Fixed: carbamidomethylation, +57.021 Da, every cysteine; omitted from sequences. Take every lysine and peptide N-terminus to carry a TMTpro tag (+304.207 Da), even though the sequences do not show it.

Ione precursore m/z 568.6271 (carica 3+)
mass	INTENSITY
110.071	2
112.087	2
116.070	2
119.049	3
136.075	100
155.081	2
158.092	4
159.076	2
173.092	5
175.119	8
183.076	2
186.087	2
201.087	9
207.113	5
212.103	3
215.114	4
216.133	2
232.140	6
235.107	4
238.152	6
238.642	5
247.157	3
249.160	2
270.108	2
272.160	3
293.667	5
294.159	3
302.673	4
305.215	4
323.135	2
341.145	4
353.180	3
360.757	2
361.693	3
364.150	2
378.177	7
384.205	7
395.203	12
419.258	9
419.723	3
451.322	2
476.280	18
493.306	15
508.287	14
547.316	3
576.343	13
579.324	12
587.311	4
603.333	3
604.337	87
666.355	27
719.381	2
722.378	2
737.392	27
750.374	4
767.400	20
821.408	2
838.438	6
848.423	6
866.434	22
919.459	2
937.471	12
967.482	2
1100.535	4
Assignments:
y1 +R 175.119
y2 +G 232.140
y3 +Y 395.203
y4 +L 508.287
y5 +A 579.324
y6 +S 666.355
y7 +A 737.392
y8 +E 866.434
y9 +A 937.471
y10 +Y 1100.535
b1 +N 419.258
b2 +G 476.280
b3 +Q 604.337
b4 +Y 767.400
b5 +A 838.438
b6 +E 967.482
y1-NH3 158.092
y2-NH3 215.114
y3-NH3 378.177
y7-H2O 719.381
y8-H2O 848.423
y9-H2O 919.459
b3-NH3 587.311
b4-NH3 750.374
b5-NH3 821.408
a3 576.343
int AS 159.076
int AE-CO 173.092
int AE-H2O 183.076
int GQ 186.087
int AE 201.087
int YA-CO 207.113
int YA 235.107
int SAL 272.160
int YAE 364.150
imm. R-NH3 112.087
imm. Y 136.075
whole tag 305.215
Peptide candidates:
  NGQYAEASALYGR - secure
Mods: only the fixed ones | Theoretical neutral mass: 1702.8599 Da | Intensity explained: 84% | Cleavages seen: 12 of 12 | Protein: Mitochondrial import receptor subunit TOM34 (TOMM34, Q15785) | Residues: 22-34 | Neutral mass: 1702.859 Da | Order taken from the database: none

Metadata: Organism: Homo sapiens. Sample details: material: cells. Enzyme: trypsin. Fragmentation was done with HCD.